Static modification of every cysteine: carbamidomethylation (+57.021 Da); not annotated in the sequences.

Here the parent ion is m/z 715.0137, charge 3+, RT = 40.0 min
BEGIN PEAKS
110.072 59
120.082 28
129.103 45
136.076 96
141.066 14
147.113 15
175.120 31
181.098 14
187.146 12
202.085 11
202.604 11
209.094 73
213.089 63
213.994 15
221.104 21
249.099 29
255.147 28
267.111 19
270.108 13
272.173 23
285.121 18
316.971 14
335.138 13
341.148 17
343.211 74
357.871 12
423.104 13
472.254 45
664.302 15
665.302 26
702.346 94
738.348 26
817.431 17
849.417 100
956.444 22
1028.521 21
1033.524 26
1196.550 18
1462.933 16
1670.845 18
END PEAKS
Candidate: QRPLGTYPDEHFTEEAPR, fairly high
Mods: none
Calculated mass: 2142.0130 Da
Intensity explained: 59%
Ions assigned: 849.417 (y7); 136.076 (Y immonium); 702.346 (y6); 343.211 (y3); 213.089 (int(PD)); 110.072 (H immonium); 472.254 (y4); 175.120 (y1); 249.099 (int(EH-H2O)); 120.082 (F immonium); 255.147 (y2-NH3); 272.173 (y2); 1028.521 (b9); 267.111 (int(EH)); 664.302 (y11(2+))

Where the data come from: Sampled organism(s): Homo sapiens. Fragmented using HCD.